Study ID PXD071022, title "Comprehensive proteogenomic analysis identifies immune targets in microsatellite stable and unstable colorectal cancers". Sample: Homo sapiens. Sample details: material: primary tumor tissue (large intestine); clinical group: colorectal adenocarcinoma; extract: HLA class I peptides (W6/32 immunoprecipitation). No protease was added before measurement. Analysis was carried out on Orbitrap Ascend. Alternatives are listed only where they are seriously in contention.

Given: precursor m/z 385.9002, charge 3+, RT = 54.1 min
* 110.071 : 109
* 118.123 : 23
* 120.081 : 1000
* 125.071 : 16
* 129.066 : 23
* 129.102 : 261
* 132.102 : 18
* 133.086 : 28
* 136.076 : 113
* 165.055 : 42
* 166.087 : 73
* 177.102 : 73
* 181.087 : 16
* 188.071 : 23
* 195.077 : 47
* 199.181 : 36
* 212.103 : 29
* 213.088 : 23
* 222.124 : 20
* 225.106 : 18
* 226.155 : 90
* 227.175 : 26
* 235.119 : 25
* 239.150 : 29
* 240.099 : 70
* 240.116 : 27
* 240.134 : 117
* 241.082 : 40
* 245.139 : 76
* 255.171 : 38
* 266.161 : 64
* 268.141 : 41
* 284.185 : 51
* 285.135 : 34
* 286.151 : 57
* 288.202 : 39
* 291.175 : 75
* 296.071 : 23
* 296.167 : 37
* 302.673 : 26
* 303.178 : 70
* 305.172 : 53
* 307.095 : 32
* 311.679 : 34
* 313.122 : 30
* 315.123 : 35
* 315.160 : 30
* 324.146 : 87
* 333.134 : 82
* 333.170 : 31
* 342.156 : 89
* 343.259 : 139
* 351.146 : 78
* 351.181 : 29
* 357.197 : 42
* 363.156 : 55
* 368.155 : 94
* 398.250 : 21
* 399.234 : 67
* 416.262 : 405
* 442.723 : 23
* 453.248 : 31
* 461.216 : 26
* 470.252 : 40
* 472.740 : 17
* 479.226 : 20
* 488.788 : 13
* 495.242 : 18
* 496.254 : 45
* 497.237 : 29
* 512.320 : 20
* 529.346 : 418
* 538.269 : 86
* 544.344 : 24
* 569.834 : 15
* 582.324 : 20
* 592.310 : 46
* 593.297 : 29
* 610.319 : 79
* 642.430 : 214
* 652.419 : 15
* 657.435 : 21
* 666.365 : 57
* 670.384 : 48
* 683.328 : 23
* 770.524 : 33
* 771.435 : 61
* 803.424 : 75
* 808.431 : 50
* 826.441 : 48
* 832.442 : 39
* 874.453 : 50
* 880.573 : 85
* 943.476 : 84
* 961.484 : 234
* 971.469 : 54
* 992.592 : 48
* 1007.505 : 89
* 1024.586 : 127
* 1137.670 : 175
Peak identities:
132.102: y1 +L
288.202: y2 +R
416.262: y3 +Q
529.346: y4 +L
642.430: y5 +L
770.524: y6 +K
1024.586: b8
398.250: y3-H2O
399.234: y3-NH3
512.320: y4-NH3
240.099: b2-H2O
241.082: b2-NH3
368.155: b3-H2O
496.254: b4-H2O
497.237: b4-NH3
610.319: b5-NH3
305.172: b5-H2O(2+)
Ranked matches:
- QEQKLLQRL, probability 0.99
Mods: none | Molecular formula: C50H90N16O15 | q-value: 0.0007 | Precursor neutral mass: 1154.679 Da | Order not shown by the fragments: Q1-Q3